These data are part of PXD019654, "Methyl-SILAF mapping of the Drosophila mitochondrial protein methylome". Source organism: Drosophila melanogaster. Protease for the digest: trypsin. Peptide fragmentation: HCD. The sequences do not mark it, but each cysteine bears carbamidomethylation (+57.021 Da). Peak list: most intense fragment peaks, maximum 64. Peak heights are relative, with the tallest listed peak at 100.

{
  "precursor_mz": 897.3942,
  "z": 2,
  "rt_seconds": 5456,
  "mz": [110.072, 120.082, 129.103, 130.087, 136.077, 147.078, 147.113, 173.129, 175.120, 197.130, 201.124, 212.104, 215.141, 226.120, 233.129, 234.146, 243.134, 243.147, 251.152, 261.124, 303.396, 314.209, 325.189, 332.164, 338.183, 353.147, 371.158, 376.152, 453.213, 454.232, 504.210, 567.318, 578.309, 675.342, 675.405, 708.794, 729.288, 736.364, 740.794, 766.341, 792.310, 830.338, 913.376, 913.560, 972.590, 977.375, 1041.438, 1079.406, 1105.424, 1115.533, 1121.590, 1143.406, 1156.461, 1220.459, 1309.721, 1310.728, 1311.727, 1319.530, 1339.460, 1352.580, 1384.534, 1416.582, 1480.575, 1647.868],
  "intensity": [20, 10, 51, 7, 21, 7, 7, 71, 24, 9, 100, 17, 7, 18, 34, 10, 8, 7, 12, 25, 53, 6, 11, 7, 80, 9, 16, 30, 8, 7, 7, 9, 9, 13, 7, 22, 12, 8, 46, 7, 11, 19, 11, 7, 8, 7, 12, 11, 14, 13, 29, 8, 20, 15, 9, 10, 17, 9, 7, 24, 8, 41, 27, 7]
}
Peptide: SLLPYDQM(ox)TM(ox)EDYR
Conf.: near certain, 99%
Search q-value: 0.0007 | Source protein: ATP synthase subunit d, mitochondrial (ATPsynD, Q24251) | Location: 124-137 | Measured neutral mass: 1792.774 Da
Ions assigned: 175.120 y1+, 338.183 y2+, 453.213 y3+, 729.288 y5+, 830.338 y6+, 977.375 y7+, 1105.424 y8+, 1220.459 y9+, 1480.575 y11+, 740.794 y11++, 201.124 b2+, 314.209 b3+, 766.341 y6-CH4SO+, 913.376 y7-CH4SO+, 1041.438 y8-CH4SO+, 1156.461 y9-CH4SO+, 1319.530 y10-CH4SO+, 1416.582 y11-CH4SO+, 708.794 y11-CH4SO++, 173.129 a2+, 376.152 internal-PYD, 504.210 internal-PYDQ, 136.077 imm. Y